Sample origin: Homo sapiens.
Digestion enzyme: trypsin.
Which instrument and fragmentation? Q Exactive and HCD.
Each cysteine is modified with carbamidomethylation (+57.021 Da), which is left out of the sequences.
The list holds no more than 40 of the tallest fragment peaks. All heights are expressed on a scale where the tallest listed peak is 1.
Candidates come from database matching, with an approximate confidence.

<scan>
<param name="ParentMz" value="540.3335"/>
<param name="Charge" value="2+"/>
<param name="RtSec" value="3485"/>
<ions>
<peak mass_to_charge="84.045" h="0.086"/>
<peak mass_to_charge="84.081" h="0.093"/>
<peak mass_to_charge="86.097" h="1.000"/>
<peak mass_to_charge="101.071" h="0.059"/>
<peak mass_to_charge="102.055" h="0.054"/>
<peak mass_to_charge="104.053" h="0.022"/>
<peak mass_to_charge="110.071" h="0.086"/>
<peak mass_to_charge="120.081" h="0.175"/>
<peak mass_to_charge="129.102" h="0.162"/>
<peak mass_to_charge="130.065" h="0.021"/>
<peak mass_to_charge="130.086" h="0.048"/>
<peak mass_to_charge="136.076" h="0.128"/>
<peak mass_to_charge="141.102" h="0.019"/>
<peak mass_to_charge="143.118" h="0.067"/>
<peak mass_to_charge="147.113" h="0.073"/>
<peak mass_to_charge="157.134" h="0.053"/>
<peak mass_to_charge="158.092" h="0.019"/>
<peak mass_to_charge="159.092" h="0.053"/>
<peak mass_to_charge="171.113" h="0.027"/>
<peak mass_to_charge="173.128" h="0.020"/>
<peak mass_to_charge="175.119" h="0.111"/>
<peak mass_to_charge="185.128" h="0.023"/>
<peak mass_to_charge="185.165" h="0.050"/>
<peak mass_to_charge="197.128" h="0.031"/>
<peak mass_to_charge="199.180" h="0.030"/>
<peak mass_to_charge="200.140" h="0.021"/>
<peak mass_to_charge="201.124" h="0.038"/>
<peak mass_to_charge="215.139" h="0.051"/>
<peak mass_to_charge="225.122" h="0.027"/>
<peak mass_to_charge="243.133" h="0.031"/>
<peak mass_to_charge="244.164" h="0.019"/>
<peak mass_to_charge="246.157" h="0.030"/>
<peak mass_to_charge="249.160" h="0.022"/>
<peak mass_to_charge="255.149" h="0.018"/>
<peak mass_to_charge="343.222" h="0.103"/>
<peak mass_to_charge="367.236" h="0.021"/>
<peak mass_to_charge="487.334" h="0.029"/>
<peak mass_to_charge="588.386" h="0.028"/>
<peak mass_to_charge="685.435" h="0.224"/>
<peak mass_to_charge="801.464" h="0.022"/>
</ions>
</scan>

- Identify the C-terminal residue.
  The residue is arginine (R).

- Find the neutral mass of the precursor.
  1078.652 Da, obtained as 2 × (m/z − 1.00728).

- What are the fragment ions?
  y1 +R at 175.119, y4 +ALK at 487.334, y5 +T at 588.386, y6 +P at 685.435, y6(2+) at 343.222, b2 +(-17.03)-QL at 225.122, y1-NH3 at 158.092, a1 at 84.045, a2 at 197.128, int(LG-CO) at 143.118, int(AL-CO) at 157.134, int(LG) at 171.113, int(AL) at 185.128, imm. K-NH3 at 84.081, imm. L/I at 86.097, imm. Q at 101.071

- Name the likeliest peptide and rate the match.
  * (-17.03)-QLGLPTALKR (confidence 99%)

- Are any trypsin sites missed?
  The number of missed sites is 1: after K9.